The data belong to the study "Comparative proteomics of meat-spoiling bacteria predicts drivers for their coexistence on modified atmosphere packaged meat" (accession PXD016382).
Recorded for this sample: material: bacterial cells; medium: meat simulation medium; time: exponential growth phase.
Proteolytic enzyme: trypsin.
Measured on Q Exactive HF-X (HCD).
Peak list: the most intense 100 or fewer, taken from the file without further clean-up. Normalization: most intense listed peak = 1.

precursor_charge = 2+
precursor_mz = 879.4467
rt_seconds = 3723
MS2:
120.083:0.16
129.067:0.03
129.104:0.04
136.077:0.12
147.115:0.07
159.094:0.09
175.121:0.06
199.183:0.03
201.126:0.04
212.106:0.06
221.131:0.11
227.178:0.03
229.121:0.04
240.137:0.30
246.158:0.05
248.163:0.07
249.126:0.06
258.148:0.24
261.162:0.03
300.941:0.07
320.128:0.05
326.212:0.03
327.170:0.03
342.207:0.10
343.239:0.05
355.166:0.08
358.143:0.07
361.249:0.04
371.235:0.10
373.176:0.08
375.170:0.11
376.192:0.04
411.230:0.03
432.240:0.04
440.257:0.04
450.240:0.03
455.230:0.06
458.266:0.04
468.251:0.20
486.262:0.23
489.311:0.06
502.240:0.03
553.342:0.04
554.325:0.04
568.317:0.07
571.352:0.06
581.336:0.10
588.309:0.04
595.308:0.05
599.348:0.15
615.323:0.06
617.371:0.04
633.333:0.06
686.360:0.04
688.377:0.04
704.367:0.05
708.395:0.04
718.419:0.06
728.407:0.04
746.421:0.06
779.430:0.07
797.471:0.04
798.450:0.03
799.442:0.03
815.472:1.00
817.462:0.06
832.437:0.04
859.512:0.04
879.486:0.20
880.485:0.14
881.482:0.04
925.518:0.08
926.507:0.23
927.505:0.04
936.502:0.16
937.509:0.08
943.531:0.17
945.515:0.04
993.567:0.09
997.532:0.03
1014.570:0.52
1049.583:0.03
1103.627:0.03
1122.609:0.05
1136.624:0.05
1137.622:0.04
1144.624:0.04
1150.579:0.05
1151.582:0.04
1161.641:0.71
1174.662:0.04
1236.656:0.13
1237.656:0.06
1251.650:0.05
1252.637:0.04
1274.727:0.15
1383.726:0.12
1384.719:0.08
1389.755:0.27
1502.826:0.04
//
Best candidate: NPYFNELTALYWAR, probability 99%
Modified residues: none
Molecular formula: C84H116N20O22
Calculated monoisotopic mass: 1756.8573 Da
Explained intensity: 15%
Cleavages seen: 11 of 13
Interpreted peaks: 120.083 = imm F, 136.077 = imm Y, 159.094 = imm W, 175.121 = y1, 212.106 = b2, 246.158 = y2, 358.143 = b3-NH3, 375.170 = b3, 432.240 = y3, 595.308 = y4, 708.395 = y5, 779.430 = y6, 993.567 = y8, 1122.609 = y9, 1236.656 = y10, 1237.656 = y10 iso1, 1383.726 = y11, 1384.719 = y11 iso1